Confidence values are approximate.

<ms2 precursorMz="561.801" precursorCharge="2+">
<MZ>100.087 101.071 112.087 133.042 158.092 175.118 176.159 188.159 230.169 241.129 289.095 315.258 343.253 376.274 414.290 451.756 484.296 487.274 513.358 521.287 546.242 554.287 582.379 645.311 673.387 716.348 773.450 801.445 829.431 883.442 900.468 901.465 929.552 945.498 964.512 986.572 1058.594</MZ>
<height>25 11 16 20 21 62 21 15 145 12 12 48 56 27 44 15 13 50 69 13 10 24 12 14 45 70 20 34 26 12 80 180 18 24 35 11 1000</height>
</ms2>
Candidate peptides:
1. (tmt)-IAVC(cam)QM(ox)R: confident
Formula: C43[13C]4H84N13[15N]O13S2
Calculated mass: 1121.5888 Da
Cleavages seen: 6 of 6
Taxon: Nematostella vectensis
Neutral mass: 1121.587 Da
Residues whose order the peaks leave open: none
Peak identities: 101.071 immonium Q | 112.087 immonium R-NH3 | 133.042 immonium C(cam) | 158.092 y1-NH3 | 175.118 y1 | 230.169 whole tag | 315.258 a1 | 343.253 b1 | 414.290 b2 | 513.358 b3 | 546.242 y4-CH4SO | 645.311 y5-CH4SO | 673.387 b4 | 716.348 y6-CH4SO | 773.450 a5 | 801.445 b5

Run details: The material is from Nematostella vectensis. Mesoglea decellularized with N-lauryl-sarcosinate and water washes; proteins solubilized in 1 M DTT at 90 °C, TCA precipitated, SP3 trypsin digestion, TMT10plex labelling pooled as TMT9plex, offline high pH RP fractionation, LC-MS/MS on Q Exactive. Experimental condition: material: decellularized mesoglea (extracellular matrix). Enzyme: trypsin. Instrument | Q Exactive.